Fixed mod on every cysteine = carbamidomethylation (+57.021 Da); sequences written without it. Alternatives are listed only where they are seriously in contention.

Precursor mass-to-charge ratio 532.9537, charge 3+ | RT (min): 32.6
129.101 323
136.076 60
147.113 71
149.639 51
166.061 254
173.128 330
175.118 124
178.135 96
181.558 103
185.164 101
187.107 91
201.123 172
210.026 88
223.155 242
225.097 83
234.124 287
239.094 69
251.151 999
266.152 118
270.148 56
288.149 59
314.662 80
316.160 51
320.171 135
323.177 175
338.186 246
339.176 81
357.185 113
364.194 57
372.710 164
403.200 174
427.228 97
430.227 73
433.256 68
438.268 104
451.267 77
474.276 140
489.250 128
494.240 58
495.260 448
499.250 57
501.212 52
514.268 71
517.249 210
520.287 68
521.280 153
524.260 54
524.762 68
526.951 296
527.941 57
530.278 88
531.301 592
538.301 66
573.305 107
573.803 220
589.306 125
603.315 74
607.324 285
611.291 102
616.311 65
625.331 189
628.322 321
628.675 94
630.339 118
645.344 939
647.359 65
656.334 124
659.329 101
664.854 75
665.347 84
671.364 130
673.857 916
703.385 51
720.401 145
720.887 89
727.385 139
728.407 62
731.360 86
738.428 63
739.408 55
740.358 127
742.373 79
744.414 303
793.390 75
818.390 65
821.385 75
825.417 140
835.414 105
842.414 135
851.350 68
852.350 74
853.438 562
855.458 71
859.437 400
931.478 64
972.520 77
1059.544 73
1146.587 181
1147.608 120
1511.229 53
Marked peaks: 147.113 = y1+ +K, 474.276 = y4+ +GNR, 531.301 = y5+ +G, 266.152 = y5++, 645.344 = y6+ +N, 323.177 = y6++, 744.414 = y7+ +V, 372.710 = y7++, 859.437 = y8+ +D, 430.227 = y8++, 972.520 = y9+ +I, 1059.544 = y10+ +S, 530.278 = y10++, 1146.587 = y11+ +S, 573.803 = y11++, 630.339 = y12++ +I, 673.857 = y13++ +S, 742.373 = y14++ +H, 495.260 = y14+++, 251.151 = b2+ +LH, 338.186 = b3+ +S, 451.267 = b4+ +I, 538.301 = b5+ +S, 625.331 = b6+ +S, 738.428 = b7+ +I, 853.438 = b8+ +D, 427.228 = b8++, 129.101 = y1-H2O+, 514.268 = y5-NH3+, 628.322 = y6-NH3+, 314.662 = y6-NH3++, 727.385 = y7-NH3+, 364.194 = y7-NH3++, 842.414 = y8-NH3+, 521.280 = y10-H2O++, 664.854 = y13-H2O++, 665.347 = y13-NH3++, 320.171 = b3-H2O+, 433.256 = b4-H2O+, 520.287 = b5-H2O+, 607.324 = b6-H2O+, 720.401 = b7-H2O+, 835.414 = b8-H2O+, 223.155 = a2+, 526.951 = p-H2O+++, 173.128 = internal SI-CO, 201.123 = internal SI, 225.097 = internal HS
Proposed peptide: LHSISSIDVNGGNRK [0.99]
Modifications: none
Monoisotopic mass: 1595.8380 Da
Precursor error: +0.8 ppm
Share of listed intensity explained: 69%
Bond coverage: 12 of 14
Source protein: Low-density lipoprotein receptor (LDLR, P01130)
Residues: 582-596
Species: Homo sapiens
Residues whose order the peaks leave open: G12-R14

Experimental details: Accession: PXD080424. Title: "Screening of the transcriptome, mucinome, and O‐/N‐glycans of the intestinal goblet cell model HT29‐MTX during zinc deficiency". This sample is of Homo sapiens origin. Lysate or supernatant filtered and concentrated; mucins enriched with StcE(E447D) beads, eluted in SDC, reduced and alkylated, digested with mucinase SmE then trypsin, desalted on Strata-X SPE; label-free LC-MS/MS on an Orbitrap Eclipse. Proteolysis: trypsin. Fragmentation was carried out by HCD, with Orbitrap Eclipse as the instrument.